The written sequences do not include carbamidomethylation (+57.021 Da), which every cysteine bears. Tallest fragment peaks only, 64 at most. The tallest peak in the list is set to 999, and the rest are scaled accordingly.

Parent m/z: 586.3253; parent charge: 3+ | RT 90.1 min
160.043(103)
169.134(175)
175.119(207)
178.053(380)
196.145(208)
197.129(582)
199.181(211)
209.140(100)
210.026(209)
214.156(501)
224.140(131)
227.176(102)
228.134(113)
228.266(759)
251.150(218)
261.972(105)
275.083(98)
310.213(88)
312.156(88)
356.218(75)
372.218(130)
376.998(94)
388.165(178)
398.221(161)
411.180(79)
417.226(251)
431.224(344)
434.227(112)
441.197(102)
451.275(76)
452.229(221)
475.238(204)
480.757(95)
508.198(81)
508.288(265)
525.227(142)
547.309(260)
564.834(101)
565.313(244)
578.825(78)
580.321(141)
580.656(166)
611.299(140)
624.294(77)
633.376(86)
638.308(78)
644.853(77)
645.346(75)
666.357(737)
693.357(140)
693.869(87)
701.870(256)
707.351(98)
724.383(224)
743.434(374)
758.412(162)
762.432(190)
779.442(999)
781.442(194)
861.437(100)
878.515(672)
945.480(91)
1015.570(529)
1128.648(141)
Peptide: QLLNCLHVITLYNR, 0.99
Mods: only the fixed ones; Mass error: +4.9 ppm; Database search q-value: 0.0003
Assignments: 779.44 y6+, 666.36 y5+, 878.52 y7+, 1015.57 y8+, 214.16 a2+, 431.22 b7-H2O++, 508.29 y8++, 701.87 y11++, 565.31 y4+, 724.38 b6-H2O+, 452.23 y3+, 251.15 int. LH, 199.18 int. LL-CO, 175.12 y1+, 388.17 int. LNC, 580.66 precursor-NH3+++, 758.41 y12++, 525.23 int. NCLH, 580.32 precursor-H2O+++, 1128.65 y9+, 693.36 y11-NH3++, 611.30 b5-H2O+, 224.14 b2-H2O+, 228.13 int. LN, 227.18 int. LL, 564.83 y9++, 861.44 b7-H2O+, 275.08 int. NC, 480.76 b8-H2O++, 411.18 int. CLH, 644.85 y10++, 451.28 b4-H2O+

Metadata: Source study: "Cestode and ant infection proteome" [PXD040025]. Sample: Temnothorax nylanderi. The study asks how the cestode Anomotaenia brevis changes its ant intermediate host Temnothorax nylanderi, which lives longer and changes behaviour and colour when infected. Haemolymph proteomes of infected ants and uninfected ants were compared to find parasite-secreted proteins and shifts in host proteins. Cleavage enzyme: trypsin. The spectra come from Q Exactive HF, and fragmentation was by HCD.